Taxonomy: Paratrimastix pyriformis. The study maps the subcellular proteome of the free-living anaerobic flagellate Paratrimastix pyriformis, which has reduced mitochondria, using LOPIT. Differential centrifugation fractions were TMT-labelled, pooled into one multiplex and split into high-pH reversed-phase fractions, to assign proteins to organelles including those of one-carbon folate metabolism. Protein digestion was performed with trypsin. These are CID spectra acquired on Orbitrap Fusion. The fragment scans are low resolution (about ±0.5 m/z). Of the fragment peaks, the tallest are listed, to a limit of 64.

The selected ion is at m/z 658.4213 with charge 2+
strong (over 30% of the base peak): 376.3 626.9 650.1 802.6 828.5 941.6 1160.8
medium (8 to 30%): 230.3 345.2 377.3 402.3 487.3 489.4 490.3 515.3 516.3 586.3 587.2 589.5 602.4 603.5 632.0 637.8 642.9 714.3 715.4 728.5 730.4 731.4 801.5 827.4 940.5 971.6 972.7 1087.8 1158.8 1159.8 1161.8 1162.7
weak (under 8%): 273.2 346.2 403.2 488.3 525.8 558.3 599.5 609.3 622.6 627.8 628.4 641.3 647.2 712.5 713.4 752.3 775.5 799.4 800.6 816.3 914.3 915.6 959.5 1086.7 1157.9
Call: [TMT6plex]-DGIAQLIK[TMT6plex]
Conf.: 0.99
Modified residues: a TMT 6/10/11-plex tag on the N-terminus and a TMT 6/10/11-plex tag on K8
Formula: C54[13C]8H108N12[15N]2O16
Precursor error: +0.3 ppm
Bond coverage: 7 of 7
Protein match: Prefoldin subunit 2 (PAPYR_923, A0ABQ8UT66)
Location: 75-82
Order not fixed by the main ion series: none
Peak annotations:
- 345.2: b(1)+
- 376.3: y(1)+
- 377.3: y(1)+ isotope
- 402.3: b(2)+
- 403.2: b(2)+ isotope
- 487.3: a(3)+
- 489.4: y(2)+
- 515.3: b(3)+
- 558.3: a(4)+
- 586.3: b(4)+
- 602.4: y(3)+
- 603.5: y(3)+ isotope
- 712.5: y(4)-H2O+
- 713.4: y(4)-NH3+
- 714.3: b(5)+
- 730.4: y(4)+
- 799.4: a(6)+
- 801.5: y(5)+
- 827.4: b(6)+
- 940.5: b(7)+
- 971.6: y(7)+